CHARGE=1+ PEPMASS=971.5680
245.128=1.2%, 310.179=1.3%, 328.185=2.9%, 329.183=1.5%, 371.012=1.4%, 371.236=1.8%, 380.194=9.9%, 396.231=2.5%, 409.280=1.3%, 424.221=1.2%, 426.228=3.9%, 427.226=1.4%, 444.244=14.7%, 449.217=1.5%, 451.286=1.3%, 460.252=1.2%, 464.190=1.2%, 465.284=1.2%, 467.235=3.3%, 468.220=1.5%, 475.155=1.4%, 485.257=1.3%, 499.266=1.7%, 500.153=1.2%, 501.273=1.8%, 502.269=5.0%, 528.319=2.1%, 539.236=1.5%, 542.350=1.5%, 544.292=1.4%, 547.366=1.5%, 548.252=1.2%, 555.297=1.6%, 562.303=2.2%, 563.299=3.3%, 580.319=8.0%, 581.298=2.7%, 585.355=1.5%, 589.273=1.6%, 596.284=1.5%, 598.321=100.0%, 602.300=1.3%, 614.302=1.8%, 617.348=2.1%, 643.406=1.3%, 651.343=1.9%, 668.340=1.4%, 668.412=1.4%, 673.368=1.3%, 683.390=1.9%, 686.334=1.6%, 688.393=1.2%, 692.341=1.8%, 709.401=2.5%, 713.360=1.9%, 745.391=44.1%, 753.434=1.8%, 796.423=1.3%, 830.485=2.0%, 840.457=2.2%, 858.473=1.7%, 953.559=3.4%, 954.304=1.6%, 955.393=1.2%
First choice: LIFPGPQSI (0.99)
Chemical formula: C47H74N10O12
Calculated monoisotopic mass: 970.5488 Da
Mass error: +12.3 ppm
Share of listed intensity explained: 71%
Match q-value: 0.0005
Source protein: tRNA-uridine aminocarboxypropyltransferase 1 (DTWD1, Q8N5C7)
Taxon: Homo sapiens
Order not shown by the fragments: P6-Q7
Assignments:
245.128=1.2% <int FP>, 310.179=1.3% <?>, 328.185=2.9% <?>, 329.183=1.5% <y3-18>, 371.012=1.4% <?>, 371.236=1.8% <?>, 380.194=9.9% <int PGPQ>, 396.231=2.5% <?>, 409.280=1.3% <?>, 424.221=1.2% <?>, 426.228=3.9% <y4-18>, 427.226=1.4% <y4-17>, 444.244=14.7% <y4>, 449.217=1.5% <?>, 451.286=1.3% <?>, 460.252=1.2% <?>, 464.190=1.2% <?>, 465.284=1.2% <?>, 467.235=3.3% <?>, 468.220=1.5% <?>, 475.155=1.4% <?>, 485.257=1.3% <?>, 499.266=1.7% <?>, 500.153=1.2% <?>, 501.273=1.8% <y5>, 502.269=5.0% <?>, 528.319=2.1% <b5>, 539.236=1.5% <?>, 542.350=1.5% <?>, 544.292=1.4% <?>, 547.366=1.5% <?>, 548.252=1.2% <?>, 555.297=1.6% <?>, 562.303=2.2% <?>, 563.299=3.3% <?>, 580.319=8.0% <y6-18>, 581.298=2.7% <y6-17>, 585.355=1.5% <?>, 589.273=1.6% <?>, 596.284=1.5% <?>, 598.321=100.0% <y6>, 602.300=1.3% <?>, 614.302=1.8% <?>, 617.348=2.1% <?>, 643.406=1.3% <?>, 651.343=1.9% <?>, 668.340=1.4% <?>, 668.412=1.4% <?>, 673.368=1.3% <?>, 683.390=1.9% <?>, 686.334=1.6% <?>, 688.393=1.2% <?>, 692.341=1.8% <?>, 709.401=2.5% <?>, 713.360=1.9% <?>, 745.391=44.1% <y7>, 753.434=1.8% <b7>, 796.423=1.3% <?>, 830.485=2.0% <?>, 840.457=2.2% <b8>, 858.473=1.7% <y8>, 953.559=3.4% <precursor-18>, 954.304=1.6% <?>, 955.393=1.2% <?>

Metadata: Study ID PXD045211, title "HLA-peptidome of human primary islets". This sample is of Homo sapiens origin. Prep note: protease digestion skipped. MS/MS acquired on timsTOF SCP.